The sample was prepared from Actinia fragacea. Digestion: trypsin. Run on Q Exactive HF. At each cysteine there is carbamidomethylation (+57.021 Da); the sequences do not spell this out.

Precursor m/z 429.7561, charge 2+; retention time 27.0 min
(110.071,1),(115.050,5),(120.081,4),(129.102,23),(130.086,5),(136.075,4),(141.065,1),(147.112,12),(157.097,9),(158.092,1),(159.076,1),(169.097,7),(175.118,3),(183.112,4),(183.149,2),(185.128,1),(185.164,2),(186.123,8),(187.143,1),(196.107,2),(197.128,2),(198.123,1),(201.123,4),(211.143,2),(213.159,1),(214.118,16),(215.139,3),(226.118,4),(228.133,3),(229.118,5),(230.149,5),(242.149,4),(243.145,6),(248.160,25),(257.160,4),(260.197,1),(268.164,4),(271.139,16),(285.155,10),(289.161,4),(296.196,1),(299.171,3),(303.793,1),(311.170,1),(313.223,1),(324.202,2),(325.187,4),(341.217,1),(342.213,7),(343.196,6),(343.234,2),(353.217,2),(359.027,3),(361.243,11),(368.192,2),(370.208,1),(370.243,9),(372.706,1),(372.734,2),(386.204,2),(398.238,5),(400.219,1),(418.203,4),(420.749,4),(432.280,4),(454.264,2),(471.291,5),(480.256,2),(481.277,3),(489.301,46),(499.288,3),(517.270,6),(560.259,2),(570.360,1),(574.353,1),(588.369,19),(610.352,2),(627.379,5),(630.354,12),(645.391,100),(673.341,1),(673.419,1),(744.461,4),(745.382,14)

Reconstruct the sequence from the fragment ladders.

The neutral mass is 857.498 Da for the 2+ precursor at m/z 429.7561.

y series from the C-terminal end, starting value H2O + H+ (19.018):
y1 147.112: +128.094 = K
y2 248.160: +101.048 = T
y3 361.243: +113.083 = L/I
y4 432.280: +71.037 = A
y5 489.301: +57.021 = G
y6 588.369: +99.068 = V
y7 645.391: +57.022 = G
y8 744.461: +99.070 = V
Step from the final y ion to the whole peptide (MH+): 114.04 = a gap consistent with N, or G + G

Starting from a proton (1.007), the b series reads from the N-terminus:
b 115.050: +114.043 = a gap consistent with N, or G + G
b 214.118: +99.068 = V
b 271.139: +57.021 = G
b 370.208: +99.069 = V

Result: [114.043]VGVGALTK, incomplete where a mass is shown. Leu and Ile weigh the same, so both are written L.

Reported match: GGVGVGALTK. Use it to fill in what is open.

The gap of 114.043 is GG, calculated 114.043.
The whole peptide comes to 857.497 Da, against 857.498 measured.

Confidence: confident, 99%
Peak assignments:
115.050 b(2)
129.102 y(1)-H2O
130.086 y(1)-NH3
147.112 y(1)
157.097 internal-GV
185.128 internal-AL
186.123 a(3)
187.143 internal-LT-CO
196.107 b(3)-H2O
197.128 internal-LT-H2O
214.118 b(3)
215.139 internal-LT
228.133 internal-VGA
230.149 y(2)-H2O
242.149 internal-GAL
243.145 a(4)
248.160 y(2)
271.139 b(4)
285.155 internal-GVGA
341.217 internal-VGAL
342.213 a(5)
343.196 internal-GALT
343.234 y(3)-H2O
361.243 y(3)
370.208 b(5)
372.734 y(8)++
420.749 precursor-H2O++
432.280 y(4)
471.291 y(5)-H2O
480.256 b(7)-H2O
489.301 y(5)
570.360 y(6)-H2O
588.369 y(6)
627.379 y(7)-H2O
645.391 y(7)
744.461 y(8)